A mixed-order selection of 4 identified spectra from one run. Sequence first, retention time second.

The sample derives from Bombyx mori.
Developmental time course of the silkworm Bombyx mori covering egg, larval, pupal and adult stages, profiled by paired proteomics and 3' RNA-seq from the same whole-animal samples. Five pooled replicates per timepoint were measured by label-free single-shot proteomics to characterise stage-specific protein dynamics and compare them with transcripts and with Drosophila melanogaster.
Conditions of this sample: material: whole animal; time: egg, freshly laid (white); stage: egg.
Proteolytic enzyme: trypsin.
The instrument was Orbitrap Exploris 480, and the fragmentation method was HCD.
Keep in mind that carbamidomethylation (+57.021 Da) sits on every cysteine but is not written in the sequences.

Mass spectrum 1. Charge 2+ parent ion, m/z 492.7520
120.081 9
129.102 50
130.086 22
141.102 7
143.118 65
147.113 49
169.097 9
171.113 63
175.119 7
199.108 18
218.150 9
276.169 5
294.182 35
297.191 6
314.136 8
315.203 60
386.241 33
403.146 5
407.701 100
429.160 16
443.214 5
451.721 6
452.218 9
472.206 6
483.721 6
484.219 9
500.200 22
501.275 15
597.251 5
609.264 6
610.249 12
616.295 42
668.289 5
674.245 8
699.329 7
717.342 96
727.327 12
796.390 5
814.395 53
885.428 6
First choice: VAPTDDAPAK
ID confidence: 99%
Alternative assignments: none
Fragment annotation: 147.113 y_1 | 218.150 y_2 | 315.203 y_3 | 386.241 y_4 | 616.295 y_6 | 717.342 y_7 | 814.395 y_8 | 407.701 y_8^2 | 885.428 y_9 | 171.113 b_2 | 129.102 y_1-18 | 130.086 y_1-17 | 297.191 y_3-18 | 699.329 y_7-18 | 796.390 y_8-18 | 143.118 a_2 | 141.102 AP-28 internal | 169.097 AP internal | 199.108 PT internal | 314.136 PTD internal | 403.146 TDDA internal | 429.160 PTDD internal | 500.200 PTDDA internal | 597.251 PTDDAP internal
Eluted at 27.0 min

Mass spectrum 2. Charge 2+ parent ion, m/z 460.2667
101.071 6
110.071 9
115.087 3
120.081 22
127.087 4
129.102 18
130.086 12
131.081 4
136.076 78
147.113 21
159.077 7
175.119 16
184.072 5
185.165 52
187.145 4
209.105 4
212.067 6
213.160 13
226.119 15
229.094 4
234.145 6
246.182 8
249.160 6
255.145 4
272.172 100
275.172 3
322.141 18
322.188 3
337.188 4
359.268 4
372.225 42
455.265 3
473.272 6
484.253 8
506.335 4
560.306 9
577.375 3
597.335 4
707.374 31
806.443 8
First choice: IVFSTPQK
ID confidence: 99%
Alternative assignments: none
Fragment annotation: 147.113 y_1 | 275.172 y_2 | 372.225 y_3 | 473.272 y_4 | 560.306 y_5 | 707.374 y_6 | 806.443 y_7 | 213.160 b_2 | 129.102 y_1-18 | 130.086 y_1-17 | 455.265 y_4-18 | 185.165 a_2 | 101.071 imm Q | 120.081 imm F
Eluted at 53.1 min

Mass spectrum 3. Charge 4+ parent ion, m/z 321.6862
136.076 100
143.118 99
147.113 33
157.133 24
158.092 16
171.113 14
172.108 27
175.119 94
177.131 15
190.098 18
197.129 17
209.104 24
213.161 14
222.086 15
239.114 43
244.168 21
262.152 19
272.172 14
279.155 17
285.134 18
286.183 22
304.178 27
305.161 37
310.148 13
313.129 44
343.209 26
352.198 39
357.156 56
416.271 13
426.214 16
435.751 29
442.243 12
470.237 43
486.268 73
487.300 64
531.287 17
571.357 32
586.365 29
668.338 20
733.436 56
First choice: AGIATHFVPSKR
ID confidence: 99%
Alternative assignments: none
Fragment annotation: 175.119 y_1 | 487.300 y_4 | 586.365 y_5 | 733.436 y_6 | 435.751 y_7^2 | 486.268 y_8^2 | 158.092 y_1-17
Eluted at 44.0 min

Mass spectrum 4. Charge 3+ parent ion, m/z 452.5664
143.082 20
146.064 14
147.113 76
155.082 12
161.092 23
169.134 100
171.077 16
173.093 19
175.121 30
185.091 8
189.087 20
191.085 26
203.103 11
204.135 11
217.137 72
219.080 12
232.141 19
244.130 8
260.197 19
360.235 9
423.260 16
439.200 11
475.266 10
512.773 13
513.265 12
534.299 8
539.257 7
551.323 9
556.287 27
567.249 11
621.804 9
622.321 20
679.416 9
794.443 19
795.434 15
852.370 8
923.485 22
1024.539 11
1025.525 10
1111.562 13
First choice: IMSTEDKQYLK
ID confidence: 99%
Alternative assignments: none
Fragment annotation: 147.113 y_1 | 260.197 y_2 | 423.260 y_3 | 551.323 y_4 | 679.416 y_5 | 794.443 y_6 | 923.485 y_7 | 1024.539 y_8 | 512.773 y_8^2 | 1111.562 y_9 | 556.287 y_9^2 | 621.804 y_10^2 | 534.299 y_4-17 | 217.137 a_2 | 161.092 ST-28 internal | 171.077 ST-18 internal | 189.087 ST internal | 191.085 MS-28 internal | 219.080 MS internal | 244.130 DK internal
Eluted at 45.5 min